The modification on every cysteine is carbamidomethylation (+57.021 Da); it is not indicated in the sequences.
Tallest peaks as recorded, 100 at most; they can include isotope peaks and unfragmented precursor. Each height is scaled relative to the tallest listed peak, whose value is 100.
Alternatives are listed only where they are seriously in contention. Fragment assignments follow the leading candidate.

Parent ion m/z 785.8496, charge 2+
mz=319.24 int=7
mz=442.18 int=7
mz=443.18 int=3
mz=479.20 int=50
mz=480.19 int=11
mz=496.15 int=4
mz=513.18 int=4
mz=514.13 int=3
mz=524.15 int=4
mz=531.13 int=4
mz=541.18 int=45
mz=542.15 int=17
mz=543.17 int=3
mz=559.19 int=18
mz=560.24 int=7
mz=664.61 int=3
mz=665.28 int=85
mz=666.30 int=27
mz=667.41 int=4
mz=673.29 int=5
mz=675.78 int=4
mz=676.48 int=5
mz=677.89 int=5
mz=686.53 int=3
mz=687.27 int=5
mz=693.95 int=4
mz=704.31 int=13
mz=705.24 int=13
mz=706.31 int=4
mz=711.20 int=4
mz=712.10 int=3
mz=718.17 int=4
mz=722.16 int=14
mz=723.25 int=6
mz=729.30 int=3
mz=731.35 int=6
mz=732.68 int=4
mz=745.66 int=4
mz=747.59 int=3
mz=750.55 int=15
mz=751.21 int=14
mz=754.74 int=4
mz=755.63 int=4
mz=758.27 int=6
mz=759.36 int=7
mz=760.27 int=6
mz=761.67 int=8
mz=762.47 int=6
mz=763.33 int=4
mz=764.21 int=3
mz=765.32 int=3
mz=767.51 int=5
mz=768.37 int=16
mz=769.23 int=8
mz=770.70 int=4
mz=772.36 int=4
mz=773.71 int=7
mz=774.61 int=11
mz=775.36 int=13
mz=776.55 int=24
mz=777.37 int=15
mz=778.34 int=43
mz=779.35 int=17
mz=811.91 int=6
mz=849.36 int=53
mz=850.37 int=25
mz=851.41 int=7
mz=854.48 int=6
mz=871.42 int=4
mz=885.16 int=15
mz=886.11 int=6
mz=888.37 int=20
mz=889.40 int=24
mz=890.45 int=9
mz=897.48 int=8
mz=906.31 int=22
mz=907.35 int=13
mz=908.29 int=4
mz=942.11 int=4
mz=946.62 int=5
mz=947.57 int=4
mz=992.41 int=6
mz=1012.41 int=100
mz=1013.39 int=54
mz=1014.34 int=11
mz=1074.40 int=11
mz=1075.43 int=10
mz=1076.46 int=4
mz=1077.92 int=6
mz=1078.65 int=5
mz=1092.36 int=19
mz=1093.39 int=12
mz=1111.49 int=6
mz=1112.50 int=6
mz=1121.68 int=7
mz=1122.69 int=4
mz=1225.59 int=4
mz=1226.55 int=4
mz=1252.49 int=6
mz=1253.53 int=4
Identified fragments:
mz,ion
1012.41,y8+
665.28,y5+
1013.39,y8+ 13C
849.36,y7+
479.20,y4+
541.18,b5-H2O+
778.34,y6+
666.30,y5+ 13C
850.37,y7+ 13C
889.40,b8-NH3+
906.31,b8+
888.37,b8-H2O+
1092.36,b9+
559.19,b5+
779.35,y6+ 13C
722.16,b6+
775.36,b7-H2O+
907.35,b8+ 13C
704.31,b6-H2O+
705.24,b6-NH3+
1093.39,b9+ 13C
480.19,y4+ 13C
1074.40,b9-H2O+
890.45,b8-NH3+ 13C
560.24,b5+ 13C
319.24,y3+
442.18,b4-H2O+
723.25,b6+ 13C
1252.49,b10+
1111.49,y9+
1225.59,y10+
1226.55,y10+ 13C
706.31,b6-NH3+ 13C
531.13,a5+
1253.53,b10+ 13C
765.32,a7+
Call: ESENVYALWCSGR
Confidence in the match: 0.99
Chemical formula: C67H99N19O23S
Calculated mass: 1569.6882 Da
Neutral mass: 1569.685 Da

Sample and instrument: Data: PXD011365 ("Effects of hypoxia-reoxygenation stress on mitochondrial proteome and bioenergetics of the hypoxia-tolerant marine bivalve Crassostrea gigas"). The origin of the sample is Magallana gigas. Sample conditions: material: gill mitochondria; extract: phosphoprotein-enriched mitochondrial proteins. The peptides result from digestion with trypsin. MS2 resolution: low (0.5 m/z tolerance).